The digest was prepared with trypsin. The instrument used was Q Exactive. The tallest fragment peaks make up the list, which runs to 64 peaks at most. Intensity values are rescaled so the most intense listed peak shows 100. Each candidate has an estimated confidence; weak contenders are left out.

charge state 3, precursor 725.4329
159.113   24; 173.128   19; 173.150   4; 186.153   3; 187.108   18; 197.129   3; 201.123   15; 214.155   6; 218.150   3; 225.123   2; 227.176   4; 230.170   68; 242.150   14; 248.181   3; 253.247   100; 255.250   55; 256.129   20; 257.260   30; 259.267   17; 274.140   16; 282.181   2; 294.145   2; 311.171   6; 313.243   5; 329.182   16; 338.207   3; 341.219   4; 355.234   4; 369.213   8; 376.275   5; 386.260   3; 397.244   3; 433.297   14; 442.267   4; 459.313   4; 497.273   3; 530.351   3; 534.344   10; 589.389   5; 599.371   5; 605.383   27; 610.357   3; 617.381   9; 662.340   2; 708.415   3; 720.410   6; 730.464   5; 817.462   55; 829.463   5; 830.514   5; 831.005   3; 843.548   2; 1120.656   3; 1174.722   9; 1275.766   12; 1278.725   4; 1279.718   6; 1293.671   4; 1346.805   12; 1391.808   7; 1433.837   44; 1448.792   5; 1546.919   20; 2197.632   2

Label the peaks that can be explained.
159.11 -> a2, 187.11 -> b2, 230.17 -> whole tag, 256.13 -> b3-18, 274.14 -> b3, 311.17 -> int(SLQ-18), 329.18 -> int(SLQ), 355.23 -> int(LQL), 369.21 -> b4-18, 376.28 -> y1, 433.30 -> y2, 442.27 -> int(SLQL), 497.27 -> b5-18, 530.35 -> int(ATK(+229.16)), 534.34 -> y3, 605.38 -> y4, 610.36 -> b6-18, 617.38 -> int(SATK(+229.16)), 708.42 -> y10-18^2+, 720.41 -> y5, 817.46 -> y6, 830.51 -> y12^2+, 1174.72 -> y7, 1275.77 -> y8, 1346.81 -> y9, 1433.84 -> y10, 1546.92 -> y11

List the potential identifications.
#1 SVSLQLISATK(+229.16)PDATGK(+229.16)	0.99

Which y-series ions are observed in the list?
y1, y2, y3, y4, y5, y6, y7, y8, y9, y10, y11 and y12.